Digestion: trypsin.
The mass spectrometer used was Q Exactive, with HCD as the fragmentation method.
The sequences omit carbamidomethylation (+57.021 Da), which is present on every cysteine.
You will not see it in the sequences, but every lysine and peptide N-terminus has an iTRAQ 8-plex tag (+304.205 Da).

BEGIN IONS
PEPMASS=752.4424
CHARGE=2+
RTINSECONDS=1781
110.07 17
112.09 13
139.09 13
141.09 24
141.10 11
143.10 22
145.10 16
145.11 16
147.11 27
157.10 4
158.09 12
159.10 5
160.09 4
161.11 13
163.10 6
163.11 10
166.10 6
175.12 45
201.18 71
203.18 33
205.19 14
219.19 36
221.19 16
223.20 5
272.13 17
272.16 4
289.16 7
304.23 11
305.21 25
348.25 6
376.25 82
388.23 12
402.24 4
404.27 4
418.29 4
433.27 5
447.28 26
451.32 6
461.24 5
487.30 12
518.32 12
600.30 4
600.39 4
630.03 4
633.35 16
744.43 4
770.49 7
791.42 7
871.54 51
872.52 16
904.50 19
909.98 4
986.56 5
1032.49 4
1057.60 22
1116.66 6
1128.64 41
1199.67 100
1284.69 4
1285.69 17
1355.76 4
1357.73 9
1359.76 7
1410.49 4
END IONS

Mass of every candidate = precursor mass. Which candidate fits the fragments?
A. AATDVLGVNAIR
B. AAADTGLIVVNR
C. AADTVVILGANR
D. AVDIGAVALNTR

Answer: B

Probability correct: 99%
Annotated peaks:
- R-NH3 immonium, 112.09
- y1-NH3+, 158.09
- y1+, 175.12
- y2-NH3+, 272.13
- int(TGL), 272.16
- y2+, 289.16
- a1+, 348.25
- b1+, 376.25
- y3+, 388.23
- b2+, 447.28
- y4+, 487.30
- b3+, 518.32
- y5+, 600.39
- b4+, 633.35
- y7+, 770.49
- b6+, 791.42
- y8+, 871.54
- b7+, 904.50
- y9+, 986.56
- y10+, 1057.60
- b9+, 1116.66
- y11+, 1128.64